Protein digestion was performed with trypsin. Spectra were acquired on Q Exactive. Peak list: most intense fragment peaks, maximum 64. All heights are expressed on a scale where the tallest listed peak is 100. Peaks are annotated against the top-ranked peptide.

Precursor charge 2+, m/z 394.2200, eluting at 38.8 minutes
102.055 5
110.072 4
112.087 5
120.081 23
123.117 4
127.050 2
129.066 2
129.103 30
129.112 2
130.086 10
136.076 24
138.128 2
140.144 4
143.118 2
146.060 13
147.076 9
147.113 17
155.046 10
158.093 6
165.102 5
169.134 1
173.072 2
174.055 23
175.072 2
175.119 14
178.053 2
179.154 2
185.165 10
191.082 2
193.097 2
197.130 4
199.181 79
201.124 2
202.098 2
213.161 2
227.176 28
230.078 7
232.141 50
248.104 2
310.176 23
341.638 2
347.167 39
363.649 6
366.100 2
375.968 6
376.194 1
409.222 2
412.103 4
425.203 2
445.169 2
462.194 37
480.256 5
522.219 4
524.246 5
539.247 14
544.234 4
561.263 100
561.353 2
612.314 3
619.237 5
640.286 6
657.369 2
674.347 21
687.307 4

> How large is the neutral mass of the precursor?
Computed: 786.425 Da. Method: (m/z − 1.00728) × 2.

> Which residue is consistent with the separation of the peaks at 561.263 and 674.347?
The residue matching the gap of 113.084 is leucine or isoleucine (L/I), residue mass 113.084.

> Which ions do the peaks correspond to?
175.119 -> y_1 +R, 232.141 -> y_2 +G, 347.167 -> y_3 +D, 462.194 -> y_4 +D, 561.263 -> y_5 +V, 674.347 -> y_6 +L, 227.176 -> b_2 +LL, 158.093 -> y_1-NH3, 445.169 -> y_4-NH3, 544.234 -> y_5-NH3, 199.181 -> a_2, 185.165 -> int LV-CO, 213.161 -> int LV, 112.087 -> R-NH3 immonium, 129.112 -> R immonium

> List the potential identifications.
LLVDDGR (prob. 99%)

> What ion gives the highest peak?
Peak at m/z 561.263, assigned y_5: the last 5 residues (VDDGR), charge 1+.

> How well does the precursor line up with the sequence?
m/z calculated: 394.2191. Resulting error: +2.4 ppm.

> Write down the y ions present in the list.
y1, y2, y3, y4, y5 and y6.